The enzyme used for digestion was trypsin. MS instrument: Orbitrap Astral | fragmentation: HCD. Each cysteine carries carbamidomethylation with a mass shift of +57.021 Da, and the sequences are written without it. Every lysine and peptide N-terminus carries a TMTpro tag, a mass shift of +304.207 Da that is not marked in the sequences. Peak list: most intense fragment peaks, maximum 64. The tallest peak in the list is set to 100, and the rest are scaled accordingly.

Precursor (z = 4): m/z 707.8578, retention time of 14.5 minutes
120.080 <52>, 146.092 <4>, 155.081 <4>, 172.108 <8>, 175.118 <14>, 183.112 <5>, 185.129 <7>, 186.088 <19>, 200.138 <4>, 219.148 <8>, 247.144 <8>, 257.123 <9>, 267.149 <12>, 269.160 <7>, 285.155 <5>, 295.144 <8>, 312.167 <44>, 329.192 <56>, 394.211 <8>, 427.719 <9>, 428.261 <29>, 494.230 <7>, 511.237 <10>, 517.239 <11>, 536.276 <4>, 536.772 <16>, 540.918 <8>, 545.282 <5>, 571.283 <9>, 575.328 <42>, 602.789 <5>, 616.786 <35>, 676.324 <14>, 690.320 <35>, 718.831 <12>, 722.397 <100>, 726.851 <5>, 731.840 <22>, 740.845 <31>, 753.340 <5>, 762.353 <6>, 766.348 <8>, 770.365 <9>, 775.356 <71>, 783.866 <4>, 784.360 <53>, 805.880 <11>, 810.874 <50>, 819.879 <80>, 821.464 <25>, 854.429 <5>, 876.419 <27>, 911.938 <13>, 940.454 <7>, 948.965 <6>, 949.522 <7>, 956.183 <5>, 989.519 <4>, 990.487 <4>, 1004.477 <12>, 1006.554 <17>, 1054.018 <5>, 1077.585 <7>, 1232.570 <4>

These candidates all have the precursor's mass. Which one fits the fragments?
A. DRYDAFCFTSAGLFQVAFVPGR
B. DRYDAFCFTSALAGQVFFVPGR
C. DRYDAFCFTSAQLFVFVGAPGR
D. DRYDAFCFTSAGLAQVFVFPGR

Option: B; peptide: DRYDAFCFTSALAGQVFFVPGR. A count of matched b and y ions gives 13 for A, 23 for B, 13 for C and 18 for D.

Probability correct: 0.99
Peak assignments: 722.397 (y6+), 819.879 (b11++), 775.356 (b10-H2O++), 329.192 (y3+), 784.360 (b10++), 120.080 (immonium F), 810.874 (b11-H2O++), 312.167 (y3-NH3+), 575.328 (y5+), 690.320 (b8++), 616.786 (b7++), 740.845 (b9++), 428.261 (y4+), 876.419 (b12++), 821.464 (y7+), 731.840 (b9-H2O++), 186.088 (GQ internal), 1006.554 (y9+), 536.772 (b6++), 175.118 (y1+), 911.938 (b13++), 1004.477 (b15++), 267.149 (FF-CO internal), 257.123 (AGQ internal), 427.719 (b4++), 247.144 (VF internal), 394.211 (VFF internal), 219.148 (VF-CO internal), 295.144 (FF internal), 949.522 (y8+), 1077.585 (y10+), 940.454 (b14++), 185.129 (AL internal), 1054.018 (b16++), 285.155 (GQV internal), 854.429 (b4+), 989.519 (y9-NH3+), 1232.570 (b7+), 155.081 (PG internal)